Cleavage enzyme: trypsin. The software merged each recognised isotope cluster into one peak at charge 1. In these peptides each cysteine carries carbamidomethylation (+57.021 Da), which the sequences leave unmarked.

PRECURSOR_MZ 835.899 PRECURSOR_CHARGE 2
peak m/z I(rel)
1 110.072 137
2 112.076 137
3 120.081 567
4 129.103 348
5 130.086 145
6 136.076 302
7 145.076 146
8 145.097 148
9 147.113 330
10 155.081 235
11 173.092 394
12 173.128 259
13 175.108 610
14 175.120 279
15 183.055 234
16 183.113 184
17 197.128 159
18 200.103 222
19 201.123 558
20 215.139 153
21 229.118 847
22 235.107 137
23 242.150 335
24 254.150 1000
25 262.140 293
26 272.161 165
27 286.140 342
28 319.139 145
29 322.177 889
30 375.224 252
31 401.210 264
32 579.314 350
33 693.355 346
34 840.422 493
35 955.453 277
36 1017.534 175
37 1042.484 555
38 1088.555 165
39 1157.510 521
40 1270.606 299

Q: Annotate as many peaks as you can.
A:
  147.113 y1
  262.140 y2
  375.224 y3
  579.314 y5
  693.355 y6
  840.422 y7
  955.453 y8
  1042.484 y9
  1157.510 y10
  1270.606 y11
  173.092 b2
  272.161 b3
  129.103 y1-H2O
  130.086 y1-NH3
  155.081 b2-H2O
  254.150 b3-H2O
  145.097 a2
  173.128 int(TV-CO)
  183.113 int(TV-H2O)
  201.123 int(TV)
  229.118 int(VE)
  319.139 int(FNG)
  120.081 Imm-F

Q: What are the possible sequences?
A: ATVELDSN(+0.98)FNGFLDK [98%]

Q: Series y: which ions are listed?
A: y1, y2, y3, y5, y6, y7, y8, y9, y10 and y11.

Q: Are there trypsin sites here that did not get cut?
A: None were missed.